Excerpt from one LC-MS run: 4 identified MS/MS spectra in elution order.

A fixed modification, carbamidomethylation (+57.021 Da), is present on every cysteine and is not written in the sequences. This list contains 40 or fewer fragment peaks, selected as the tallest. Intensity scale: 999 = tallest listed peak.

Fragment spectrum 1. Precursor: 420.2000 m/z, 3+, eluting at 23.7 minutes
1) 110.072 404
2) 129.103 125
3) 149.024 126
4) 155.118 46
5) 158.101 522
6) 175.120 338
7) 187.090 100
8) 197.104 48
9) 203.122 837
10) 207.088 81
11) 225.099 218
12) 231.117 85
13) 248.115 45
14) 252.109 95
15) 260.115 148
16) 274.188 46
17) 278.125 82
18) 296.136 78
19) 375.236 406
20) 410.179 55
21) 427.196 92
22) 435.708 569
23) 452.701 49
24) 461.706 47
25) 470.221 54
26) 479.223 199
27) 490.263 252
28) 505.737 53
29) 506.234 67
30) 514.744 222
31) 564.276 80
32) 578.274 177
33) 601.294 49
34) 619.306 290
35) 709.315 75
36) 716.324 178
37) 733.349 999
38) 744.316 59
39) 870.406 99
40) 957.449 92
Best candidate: MVASHNEDTVR - firm
Backbone bonds with an ion: 10 of 10 | Organism: Homo sapiens
Peak labels: 110.072 imm H | 175.120 y1+ | 197.104 internal SH-CO | 203.122 a2+ | 207.088 internal SH-H2O | 225.099 internal SH | 231.117 b2+ | 252.109 internal HN | 274.188 y2+ | 278.125 internal ASH-H2O | 296.136 internal ASH | 375.236 y3+ | 410.179 internal ASHN | 427.196 y7-NH3++ | 435.708 y7++ | 470.221 y8-H2O++ | 479.223 y8++ | 490.263 y4+ | 505.737 y9-H2O++ | 506.234 y9-NH3++ | 514.744 y9++ | 564.276 y10++ | 601.294 y5-H2O+ | 619.306 y5+ | 716.324 y6-NH3+ | 733.349 y6+ | 870.406 y7+ | 957.449 y8+

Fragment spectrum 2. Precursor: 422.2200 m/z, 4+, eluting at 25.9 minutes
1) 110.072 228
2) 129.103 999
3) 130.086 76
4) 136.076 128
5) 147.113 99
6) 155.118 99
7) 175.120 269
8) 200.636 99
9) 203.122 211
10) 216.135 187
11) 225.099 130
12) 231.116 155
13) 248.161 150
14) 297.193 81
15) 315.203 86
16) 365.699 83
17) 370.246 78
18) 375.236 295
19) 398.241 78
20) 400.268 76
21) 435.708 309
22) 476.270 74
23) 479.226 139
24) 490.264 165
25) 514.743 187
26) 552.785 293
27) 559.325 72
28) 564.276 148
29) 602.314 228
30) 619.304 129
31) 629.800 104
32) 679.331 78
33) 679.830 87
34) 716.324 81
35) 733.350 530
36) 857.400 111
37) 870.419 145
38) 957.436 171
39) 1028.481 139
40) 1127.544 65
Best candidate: KAKVMVASHNEDTVR isolated at M+1 - good
Backbone bonds with an ion: 11 of 14 | Organism: Homo sapiens
Peak labels: 110.072 imm H | 175.120 y1+ | 203.122 internal VM-CO | 225.099 internal SH | 231.116 internal VM | 375.236 y3+ | 435.708 y7++ | 479.226 y8++ | 490.264 y4+ | 514.743 y9++ | 564.276 y10++ | 619.304 y5+ | 629.800 y11++ | 679.331 y12++ | 679.830 y12++ isotope | 716.324 y6-NH3+ | 733.350 y6+ | 870.419 y7+ | 957.436 y8+ | 1028.481 y9+ | 1127.544 y10+

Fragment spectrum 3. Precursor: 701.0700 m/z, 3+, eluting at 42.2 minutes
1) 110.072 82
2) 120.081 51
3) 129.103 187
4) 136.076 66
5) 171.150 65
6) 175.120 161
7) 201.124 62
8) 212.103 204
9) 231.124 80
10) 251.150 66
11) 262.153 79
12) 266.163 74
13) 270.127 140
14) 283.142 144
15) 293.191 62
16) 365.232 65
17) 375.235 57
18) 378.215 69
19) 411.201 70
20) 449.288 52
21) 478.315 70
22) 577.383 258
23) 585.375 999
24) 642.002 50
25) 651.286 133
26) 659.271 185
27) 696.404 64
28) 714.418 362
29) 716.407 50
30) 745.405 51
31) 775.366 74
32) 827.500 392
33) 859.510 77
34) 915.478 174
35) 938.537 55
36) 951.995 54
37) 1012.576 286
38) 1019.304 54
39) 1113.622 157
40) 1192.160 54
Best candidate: KHLVVPNAQTGQLEPLLSR isolated at M+1 - good
Backbone bonds with an ion: 12 of 18 | Organism: Homo sapiens
Peak labels: 110.072 imm H | 175.120 y1+ | 201.124 internal LS | 212.103 internal PN | 251.150 internal HL | 262.153 y2+ | 266.163 b2+ | 283.142 internal PNA | 293.191 y5++ | 375.235 y3+ | 411.201 internal PNAQ | 449.288 internal HLVV | 478.315 b4+ | 577.383 b5+ | 585.375 y5+ | 696.404 y6-H2O+ | 714.418 y6+ | 827.500 y7+ | 859.510 b8+ | 938.537 y8-NH3+ | 1012.576 y9+ | 1113.622 y10+

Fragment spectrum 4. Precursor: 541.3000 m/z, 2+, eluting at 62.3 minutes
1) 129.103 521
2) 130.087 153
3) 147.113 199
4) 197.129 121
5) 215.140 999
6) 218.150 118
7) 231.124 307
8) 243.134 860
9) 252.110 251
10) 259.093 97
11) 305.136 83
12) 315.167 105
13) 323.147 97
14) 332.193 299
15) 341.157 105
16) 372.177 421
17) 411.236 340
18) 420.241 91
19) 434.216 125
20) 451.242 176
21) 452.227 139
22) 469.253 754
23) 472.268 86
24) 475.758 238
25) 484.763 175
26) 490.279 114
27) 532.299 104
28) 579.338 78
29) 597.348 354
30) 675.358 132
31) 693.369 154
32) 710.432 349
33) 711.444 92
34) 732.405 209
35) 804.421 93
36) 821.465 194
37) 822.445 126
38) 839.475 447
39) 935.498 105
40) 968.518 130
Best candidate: LEELKHNAK - good
Backbone bonds with an ion: 8 of 8 | Organism: Homo sapiens
Peak labels: 129.103 y1-H2O+ | 130.087 y1-NH3+ | 147.113 y1+ | 215.140 a2+ | 218.150 y2+ | 243.134 b2+ | 252.110 internal HN | 259.093 internal EE | 315.167 y3-NH3+ | 323.147 internal HNA | 332.193 y3+ | 372.177 b3+ | 411.236 y7-H2O++ | 420.241 y7++ | 451.242 y4-H2O+ | 452.227 y4-NH3+ | 469.253 y4+ | 475.758 y8-H2O++ | 484.763 y8++ | 532.299 precursor-H2O++ | 597.348 y5+ | 710.432 y6+ | 732.405 b6-H2O+ | 821.465 y7-H2O+ | 822.445 y7-NH3+ | 839.475 y7+ | 935.498 b8+ | 968.518 y8+

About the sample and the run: Biological source: Homo sapiens. These are HCD spectra.